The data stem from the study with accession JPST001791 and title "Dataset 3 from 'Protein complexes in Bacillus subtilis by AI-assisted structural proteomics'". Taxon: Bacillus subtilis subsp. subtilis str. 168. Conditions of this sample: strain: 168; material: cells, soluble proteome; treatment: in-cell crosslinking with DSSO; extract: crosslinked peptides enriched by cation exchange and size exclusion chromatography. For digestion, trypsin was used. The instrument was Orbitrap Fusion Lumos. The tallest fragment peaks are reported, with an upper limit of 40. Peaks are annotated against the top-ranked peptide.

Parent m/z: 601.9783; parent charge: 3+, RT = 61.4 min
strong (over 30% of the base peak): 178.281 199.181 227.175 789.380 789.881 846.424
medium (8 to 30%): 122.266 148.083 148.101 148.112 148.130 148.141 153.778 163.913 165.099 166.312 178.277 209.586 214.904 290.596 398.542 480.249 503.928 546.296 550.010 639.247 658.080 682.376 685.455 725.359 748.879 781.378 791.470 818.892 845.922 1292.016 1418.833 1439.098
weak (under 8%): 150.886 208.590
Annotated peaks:
* 199.181 = a2
* 227.175 = b2
* 480.249 = y4
* 789.380 = y13++
* 789.881 = y13++ M+1
* 845.922 = y14++
* 846.424 = b7
Likeliest peptide: ILEDLDFHDIIVSM(+15.99)K
Chance of being right: 90%
Calculated monoisotopic mass: 1802.9124 Da; Precursor mass error: +0.4 ppm; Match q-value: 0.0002; Order not shown by the fragments: E3-F7, H8-I11, V12-K15